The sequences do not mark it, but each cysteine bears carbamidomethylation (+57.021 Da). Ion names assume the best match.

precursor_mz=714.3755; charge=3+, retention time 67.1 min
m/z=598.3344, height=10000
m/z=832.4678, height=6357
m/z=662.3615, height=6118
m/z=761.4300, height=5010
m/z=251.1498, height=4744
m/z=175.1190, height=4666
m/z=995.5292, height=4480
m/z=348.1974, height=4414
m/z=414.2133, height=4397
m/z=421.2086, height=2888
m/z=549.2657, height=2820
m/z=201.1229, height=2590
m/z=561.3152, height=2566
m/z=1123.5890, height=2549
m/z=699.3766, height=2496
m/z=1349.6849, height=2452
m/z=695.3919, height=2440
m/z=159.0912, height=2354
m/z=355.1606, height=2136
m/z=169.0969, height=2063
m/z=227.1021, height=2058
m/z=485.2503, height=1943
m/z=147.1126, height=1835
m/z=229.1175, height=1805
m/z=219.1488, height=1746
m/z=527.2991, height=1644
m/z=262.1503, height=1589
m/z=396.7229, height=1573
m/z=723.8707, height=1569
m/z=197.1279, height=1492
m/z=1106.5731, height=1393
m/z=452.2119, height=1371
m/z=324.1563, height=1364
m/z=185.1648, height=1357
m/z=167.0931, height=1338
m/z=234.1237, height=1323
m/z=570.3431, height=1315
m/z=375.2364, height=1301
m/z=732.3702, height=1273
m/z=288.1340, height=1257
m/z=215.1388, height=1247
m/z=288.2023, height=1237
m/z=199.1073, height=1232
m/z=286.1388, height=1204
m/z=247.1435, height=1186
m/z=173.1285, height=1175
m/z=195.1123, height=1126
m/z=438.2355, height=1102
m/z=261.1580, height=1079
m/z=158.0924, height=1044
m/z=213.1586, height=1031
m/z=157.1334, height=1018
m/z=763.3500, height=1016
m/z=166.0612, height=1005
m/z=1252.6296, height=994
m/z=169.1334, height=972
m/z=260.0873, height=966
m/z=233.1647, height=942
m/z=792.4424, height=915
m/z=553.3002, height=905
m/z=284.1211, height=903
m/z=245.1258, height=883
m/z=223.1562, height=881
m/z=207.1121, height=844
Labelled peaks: 175.1190: y1, 262.1503: y2, 375.2364: y3, 561.3152: y4, 662.3615: y5, 761.4300: y6, 832.4678: y7, 995.5292: y8, 1123.5890: y9, 1252.6296: y10, 1349.6849: y11, 723.8707: y12²⁺, 251.1498: b2, 414.2133: b3, 527.2991: b4, 598.3344: b5, 695.3919: b6, 348.1974: b6²⁺, 792.4424: b7, 396.7229: b7²⁺, 158.0924: y1-NH3, 245.1258: y2-NH3, 223.1562: a2, 570.3431: a5, 169.0969: int(AP), 173.1285: int(VT-CO), 195.1123: int(PP), 199.1073: int(PE-CO), 201.1229: int(VT), 227.1021: int(PE), 288.1340: int(TW), 324.1563: int(PPE), 355.1606: int(PEQ), 421.2086: int(PPPE), 452.2119: int(PPEQ), 485.2503: int(HYLA), 549.2657: int(PPPEQ), 159.0912: imm(W)
Best match: LHYLAPPPEQYAVTWLSR (99%)
Modifications: none
Calculated mass: 2140.1106 Da
Intensity explained: 75%
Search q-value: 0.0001
From protein: DNA polymerase III subunit delta' (holB, P28631)
Protein positions: 161-178
Protein's organism: Escherichia coli
Measured neutral mass: 2140.105 Da
Residues the ladder does not order: L1-H2

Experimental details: Organism(s): Escherichia coli. The protease here was trypsin. Instrument = Q Exactive; fragmentation = HCD.